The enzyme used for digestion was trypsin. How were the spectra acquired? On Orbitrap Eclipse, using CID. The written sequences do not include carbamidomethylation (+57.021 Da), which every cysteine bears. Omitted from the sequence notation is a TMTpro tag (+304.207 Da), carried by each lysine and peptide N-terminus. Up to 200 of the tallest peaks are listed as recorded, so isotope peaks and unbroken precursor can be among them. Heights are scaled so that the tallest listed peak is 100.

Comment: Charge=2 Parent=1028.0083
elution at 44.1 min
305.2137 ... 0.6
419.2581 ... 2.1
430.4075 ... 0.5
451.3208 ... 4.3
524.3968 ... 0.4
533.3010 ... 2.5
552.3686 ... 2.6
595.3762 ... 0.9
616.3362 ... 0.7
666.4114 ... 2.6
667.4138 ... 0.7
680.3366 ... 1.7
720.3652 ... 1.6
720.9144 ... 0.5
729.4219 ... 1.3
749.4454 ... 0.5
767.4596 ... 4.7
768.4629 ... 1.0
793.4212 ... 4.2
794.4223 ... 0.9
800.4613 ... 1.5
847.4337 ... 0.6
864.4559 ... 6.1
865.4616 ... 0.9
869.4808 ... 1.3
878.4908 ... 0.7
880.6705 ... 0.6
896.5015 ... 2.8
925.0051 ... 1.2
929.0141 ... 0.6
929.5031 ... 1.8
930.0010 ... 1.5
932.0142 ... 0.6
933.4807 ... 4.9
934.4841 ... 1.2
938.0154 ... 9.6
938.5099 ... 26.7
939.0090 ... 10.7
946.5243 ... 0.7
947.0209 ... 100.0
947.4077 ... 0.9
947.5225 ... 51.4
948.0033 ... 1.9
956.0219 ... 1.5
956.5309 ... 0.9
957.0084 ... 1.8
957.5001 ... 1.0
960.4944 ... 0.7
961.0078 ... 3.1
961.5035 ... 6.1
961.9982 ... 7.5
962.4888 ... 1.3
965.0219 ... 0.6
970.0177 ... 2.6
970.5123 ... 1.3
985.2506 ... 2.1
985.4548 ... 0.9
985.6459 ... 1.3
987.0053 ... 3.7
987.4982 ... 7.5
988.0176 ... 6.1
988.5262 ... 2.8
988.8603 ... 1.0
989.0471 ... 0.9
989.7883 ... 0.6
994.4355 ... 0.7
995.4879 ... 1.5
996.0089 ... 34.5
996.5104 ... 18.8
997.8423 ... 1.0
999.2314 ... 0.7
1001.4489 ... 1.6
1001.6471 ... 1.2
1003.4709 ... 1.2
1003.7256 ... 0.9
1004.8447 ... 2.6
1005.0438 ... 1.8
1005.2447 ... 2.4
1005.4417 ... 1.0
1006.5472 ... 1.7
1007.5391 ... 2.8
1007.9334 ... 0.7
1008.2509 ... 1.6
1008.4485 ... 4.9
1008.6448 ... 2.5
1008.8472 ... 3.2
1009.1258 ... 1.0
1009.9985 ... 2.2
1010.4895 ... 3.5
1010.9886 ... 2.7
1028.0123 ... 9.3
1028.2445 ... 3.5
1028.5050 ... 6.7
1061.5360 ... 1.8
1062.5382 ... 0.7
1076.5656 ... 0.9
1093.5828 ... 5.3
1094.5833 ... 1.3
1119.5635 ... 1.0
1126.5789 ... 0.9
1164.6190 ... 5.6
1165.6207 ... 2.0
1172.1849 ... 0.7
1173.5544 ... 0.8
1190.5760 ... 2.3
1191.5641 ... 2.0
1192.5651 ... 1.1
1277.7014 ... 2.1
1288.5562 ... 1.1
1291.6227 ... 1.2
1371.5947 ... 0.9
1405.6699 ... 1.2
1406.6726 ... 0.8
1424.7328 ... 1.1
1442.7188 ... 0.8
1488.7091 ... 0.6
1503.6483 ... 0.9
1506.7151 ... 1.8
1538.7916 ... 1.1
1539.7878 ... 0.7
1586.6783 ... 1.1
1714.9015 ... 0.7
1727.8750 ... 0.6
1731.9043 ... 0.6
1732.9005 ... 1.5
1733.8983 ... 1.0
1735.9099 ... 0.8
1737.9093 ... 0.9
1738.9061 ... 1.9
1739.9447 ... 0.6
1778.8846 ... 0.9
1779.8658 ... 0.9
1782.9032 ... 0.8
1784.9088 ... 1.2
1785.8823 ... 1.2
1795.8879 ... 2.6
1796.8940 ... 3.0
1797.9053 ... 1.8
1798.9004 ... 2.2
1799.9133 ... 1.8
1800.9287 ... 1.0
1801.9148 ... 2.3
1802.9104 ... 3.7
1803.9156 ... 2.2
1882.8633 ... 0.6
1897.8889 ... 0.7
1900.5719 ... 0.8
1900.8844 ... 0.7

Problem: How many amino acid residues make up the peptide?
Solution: The peptide is 12 residues long.

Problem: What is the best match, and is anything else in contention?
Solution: {"NNM(ox)LAS(ph)QETNTK": "99%"}

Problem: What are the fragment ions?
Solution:
305.21: tag ion
419.26: b1
451.32: y1
533.30: b2
552.37: y2
616.34: b3-CH4SO
666.41: y3
667.41: y3 13C
680.34: b3
729.42: b4-CH4SO
749.45: y4-H2O
767.46: y4
768.46: y4 13C
793.42: b4
794.42: b4 13C
800.46: b5-CH4SO
847.43: b5-NH3
864.46: b5
865.46: b5 13C
878.49: y5-H2O
896.50: y5
933.48: b6-H3PO4
934.48: b6-H3PO4 13C
996.01: precursor-CH4SO²⁺
996.51: precursor-CH4SO²⁺ 13C
1006.55: y6-H2O
1007.54: y6-NH3
1028.01: precursor²⁺
1028.51: precursor²⁺ 13C
1061.54: b7-H3PO4
1062.54: b7-H3PO4 13C
1093.58: y7-H3PO4
1094.58: y7-H3PO4 13C
1164.62: y8-H3PO4
1165.62: y8-H3PO4 13C
1173.55: y7-H2O
1190.58: b8-H3PO4
1191.56: y7
1192.57: y7 13C
1277.70: y9-H3PO4
1288.56: b8
1291.62: b9-H3PO4
1371.59: b9-H2O
1405.67: b10-H3PO4
1406.67: b10-H3PO4 13C
1424.73: y10-H3PO4
1503.65: b10
1506.72: b11-H3PO4
1538.79: y11-H3PO4
1539.79: y11-H3PO4 13C
1586.68: b11-H2O

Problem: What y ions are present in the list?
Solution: y1, y2, y3, y4, y5 and y7.

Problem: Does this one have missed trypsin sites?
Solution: Missed cleavages: none.

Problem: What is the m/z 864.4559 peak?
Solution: m/z: 864.4559 | Ion: b5 | Description: the first 5 residues (NNMLA), charge 1+

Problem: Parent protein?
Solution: Ubiquitin specific protease, putative (PF3D7_0904600, Q8I3A3), residues 121 to 132.